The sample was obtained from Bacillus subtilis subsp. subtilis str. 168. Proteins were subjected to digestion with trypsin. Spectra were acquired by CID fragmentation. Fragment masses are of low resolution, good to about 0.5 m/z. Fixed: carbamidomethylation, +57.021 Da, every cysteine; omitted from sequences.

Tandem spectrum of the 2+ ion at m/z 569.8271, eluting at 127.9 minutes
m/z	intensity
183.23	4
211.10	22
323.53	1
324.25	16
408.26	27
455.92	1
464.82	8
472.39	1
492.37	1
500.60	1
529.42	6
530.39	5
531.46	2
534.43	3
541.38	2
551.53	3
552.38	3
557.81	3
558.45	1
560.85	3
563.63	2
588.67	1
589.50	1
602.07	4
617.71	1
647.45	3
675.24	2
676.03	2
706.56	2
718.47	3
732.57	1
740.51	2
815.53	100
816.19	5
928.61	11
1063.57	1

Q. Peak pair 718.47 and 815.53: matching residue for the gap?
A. Here the gap is 97.06, a match for proline (P) with its residue mass of 97.05.

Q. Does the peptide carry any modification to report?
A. Yes, the peptide has an acetaldehyde adduct on the N-terminus.

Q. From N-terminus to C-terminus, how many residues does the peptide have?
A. The peptide has 10 residues.

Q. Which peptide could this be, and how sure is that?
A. [Delta:H(2)C(2)]-IAIPALTEER
Est. probability: 0.85

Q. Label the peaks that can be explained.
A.
a2	183.23
b2	211.10
b3 or y5^2	324.25
y7^2	408.26
y8^2	464.82
b5	492.37
y4	534.43
parent-H2O^2	560.85
y5	647.45
b7	706.56
y6	718.47
y7	815.53
y8	928.61

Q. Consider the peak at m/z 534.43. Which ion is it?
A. The ion y4 gives the peak at m/z 534.43; it corresponds to the last 4 residues (TEER), charge 1+.